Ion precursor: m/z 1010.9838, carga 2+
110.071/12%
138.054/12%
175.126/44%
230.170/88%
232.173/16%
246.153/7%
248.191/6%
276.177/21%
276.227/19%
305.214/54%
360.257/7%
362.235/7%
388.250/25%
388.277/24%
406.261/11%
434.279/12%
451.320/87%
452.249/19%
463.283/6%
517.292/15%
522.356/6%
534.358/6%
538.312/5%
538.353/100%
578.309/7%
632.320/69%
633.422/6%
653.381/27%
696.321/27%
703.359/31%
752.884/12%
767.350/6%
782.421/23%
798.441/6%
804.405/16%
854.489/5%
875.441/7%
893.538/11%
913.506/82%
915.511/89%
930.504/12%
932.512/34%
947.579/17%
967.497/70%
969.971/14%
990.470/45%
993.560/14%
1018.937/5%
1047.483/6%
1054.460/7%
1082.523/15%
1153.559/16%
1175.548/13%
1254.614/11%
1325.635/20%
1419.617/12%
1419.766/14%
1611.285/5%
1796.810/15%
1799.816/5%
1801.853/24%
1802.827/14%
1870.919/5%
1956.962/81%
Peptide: (tmtpro)-M(ox)EDATAN(deam)GQEDSK(tmtpro) 99%
Formula: C69[13C]14H135N17[15N]4O34S | Precursor mass error: -1.1 ppm | Bonds covered: 10 of 12 | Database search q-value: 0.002 | Order not fixed by the main ion series: E2-D3, G8-Q9
Peaks accounted for: 451.320 y1; 538.353 y2; 653.381 y3; 782.421 y4; 967.497 y6; 1082.523 y7; 1153.559 y8; 1254.614 y9; 1325.635 y10; 452.249 b1; 696.321 b3; 767.350 b4; 1054.460 b7; 517.292 b2-CH4SO; 632.320 b3-CH4SO; 703.359 b4-CH4SO; 804.405 b5-CH4SO; 875.441 b6-CH4SO; 990.470 b7-CH4SO; 1047.483 b8-CH4SO; 1175.548 b9-CH4SO; 1419.617 b11-CH4SO; 305.214 tag ion

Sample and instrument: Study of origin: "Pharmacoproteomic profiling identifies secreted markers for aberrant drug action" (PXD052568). Taxon: Homo sapiens. Experimental condition: strain: HepaRG. Proteolysis was carried out with trypsin.